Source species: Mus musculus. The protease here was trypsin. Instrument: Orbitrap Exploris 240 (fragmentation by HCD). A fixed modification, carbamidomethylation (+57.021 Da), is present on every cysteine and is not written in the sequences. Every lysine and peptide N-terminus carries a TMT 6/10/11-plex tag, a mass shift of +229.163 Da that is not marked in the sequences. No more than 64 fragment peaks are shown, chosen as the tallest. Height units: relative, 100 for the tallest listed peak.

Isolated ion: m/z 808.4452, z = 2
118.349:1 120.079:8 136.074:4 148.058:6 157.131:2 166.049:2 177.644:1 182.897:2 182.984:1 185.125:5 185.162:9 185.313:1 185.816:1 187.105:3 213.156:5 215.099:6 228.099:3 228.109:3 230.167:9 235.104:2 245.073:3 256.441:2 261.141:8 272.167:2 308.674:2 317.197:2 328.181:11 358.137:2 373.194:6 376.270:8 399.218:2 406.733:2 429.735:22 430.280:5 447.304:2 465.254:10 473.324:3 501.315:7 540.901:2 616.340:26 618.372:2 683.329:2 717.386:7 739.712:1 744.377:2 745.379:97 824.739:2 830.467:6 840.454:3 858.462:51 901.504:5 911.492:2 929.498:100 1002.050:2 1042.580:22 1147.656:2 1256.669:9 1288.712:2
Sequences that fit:
1. SLADELALVDVLE [99%]
Modified residues: only the fixed ones | Monoisotopic mass: 1614.8919 Da | Mass error: -9.9 ppm | Share of listed intensity explained: 80% | Bonds covered: 11 of 12 | Protein: L-lactate dehydrogenase B chain (Ldhb, P16125) | Position in protein: 44-56 | Taxon: Mus musculus | Measured neutral mass: 1614.876 Da | Termini: one end was not made by the enzyme
Marked peaks:
148.058: y1
261.141: y2
317.197: b1
430.280: b2
501.315: b3
616.340: b4
745.379: b5
858.462: b6
929.498: b7
1042.580: b8
1256.669: b10
840.454: b6-H2O
911.492: b7-H2O
473.324: a3
717.386: a5
830.467: a6
901.504: a7
157.131: internal-LA-CO
185.125: internal-LA
185.162: internal-LV-CO
187.105: internal-VD-CO
213.156: internal-LV
215.099: internal-VD
245.073: internal-DE
328.181: internal-LVD
399.218: internal-ALVD
230.167: whole tag